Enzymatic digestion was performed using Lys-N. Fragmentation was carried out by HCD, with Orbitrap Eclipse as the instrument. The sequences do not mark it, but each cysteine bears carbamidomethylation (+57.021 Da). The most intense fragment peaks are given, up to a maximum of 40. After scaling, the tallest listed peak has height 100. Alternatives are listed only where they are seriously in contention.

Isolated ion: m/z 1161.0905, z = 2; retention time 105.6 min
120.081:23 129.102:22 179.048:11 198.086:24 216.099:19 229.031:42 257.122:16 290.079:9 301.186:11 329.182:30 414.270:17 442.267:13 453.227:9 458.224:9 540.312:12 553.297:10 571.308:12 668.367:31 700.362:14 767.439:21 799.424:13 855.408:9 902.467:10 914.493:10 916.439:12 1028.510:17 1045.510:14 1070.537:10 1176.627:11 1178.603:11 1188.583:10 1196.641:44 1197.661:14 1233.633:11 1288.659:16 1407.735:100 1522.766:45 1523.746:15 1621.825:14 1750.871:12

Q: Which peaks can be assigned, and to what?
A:
y2 +HT: 257.122
y5 +GII: 540.312
y7 +GA: 668.367
y8 +V: 767.439
y9 +F: 914.493
y12 +PAN: 1196.641
y14 +PN: 1407.735
y15 +D: 1522.766
y16 +V: 1621.825
y17 +E: 1750.871
b3 +GSA: 216.099
b4 +L: 329.182
b5 +L: 442.267
b6 +E: 571.308
b7 +E: 700.362
b8 +V: 799.424
b3-H2O: 198.086
b6-H2O: 553.297
a4: 301.186
a5: 414.270
imm. F: 120.081

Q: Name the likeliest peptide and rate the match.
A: GSALLEEVDPNPANFVGAGIIHT, confident, 99%